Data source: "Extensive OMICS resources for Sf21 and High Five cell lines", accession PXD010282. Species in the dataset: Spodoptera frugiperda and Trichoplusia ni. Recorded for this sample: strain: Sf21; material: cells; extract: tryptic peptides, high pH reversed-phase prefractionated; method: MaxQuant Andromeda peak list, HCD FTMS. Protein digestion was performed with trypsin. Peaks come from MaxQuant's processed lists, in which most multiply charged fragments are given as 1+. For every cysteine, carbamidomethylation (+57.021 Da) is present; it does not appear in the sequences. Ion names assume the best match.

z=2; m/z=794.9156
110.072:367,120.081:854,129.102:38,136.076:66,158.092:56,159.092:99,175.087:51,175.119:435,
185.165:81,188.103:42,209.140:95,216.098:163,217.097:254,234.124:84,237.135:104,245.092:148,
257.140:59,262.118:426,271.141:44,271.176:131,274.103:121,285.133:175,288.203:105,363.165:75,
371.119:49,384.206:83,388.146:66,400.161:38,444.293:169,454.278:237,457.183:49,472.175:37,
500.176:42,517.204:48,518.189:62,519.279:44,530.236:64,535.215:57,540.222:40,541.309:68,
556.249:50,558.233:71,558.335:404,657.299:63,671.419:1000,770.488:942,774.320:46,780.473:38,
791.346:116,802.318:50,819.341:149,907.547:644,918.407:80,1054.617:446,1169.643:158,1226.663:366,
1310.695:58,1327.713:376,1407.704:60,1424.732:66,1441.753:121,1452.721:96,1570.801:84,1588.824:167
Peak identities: 110.072 [imm. H] | 120.081 [imm. F] | 158.092 [y1-NH3] | 175.119 [y1] | 188.103 [NT-CO internal] | 209.140 [HV-CO internal] | 216.098 [NT internal] | 234.124 [a2] | 237.135 [HV internal] | 245.092 [b2-NH3] | 257.140 [FH-CO internal] | 262.118 [b2] | 271.141 [NGV internal] | 271.176 [y2-NH3] | 274.103 [TGD internal] | 285.133 [FH internal] | 288.203 [y2] | 363.165 [b3] | 388.146 [NTGD internal] | 400.161 [DFH internal] | 444.293 [y4] | 454.278 [y8(2+)] | 457.183 [GDFH internal] | 517.204 [b5-H2O] | 518.189 [b5-NH3] | 535.215 [b5] | 541.309 [y5-NH3] | 558.335 [y5] | 671.419 [y6] | 770.488 [y7] | 791.346 [a7] | 802.318 [b7-NH3] | 819.341 [b7] | 907.547 [y8] | 918.407 [b8] | 1054.617 [y9] | 1169.643 [y10] | 1226.663 [y11] | 1310.695 [y12-NH3] | 1327.713 [y12] | 1424.732 [y13-NH3] | 1441.753 [y13] | 1588.824 [parent]
Interpretation: FNTGDFHVINGVLR - very strong
Elemental formula: C72H109N21O20
Calculated mass: 1587.8158 Da
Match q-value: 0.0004
Neutral mass: 1587.817 Da
Residues whose order the peaks leave open: G11-V12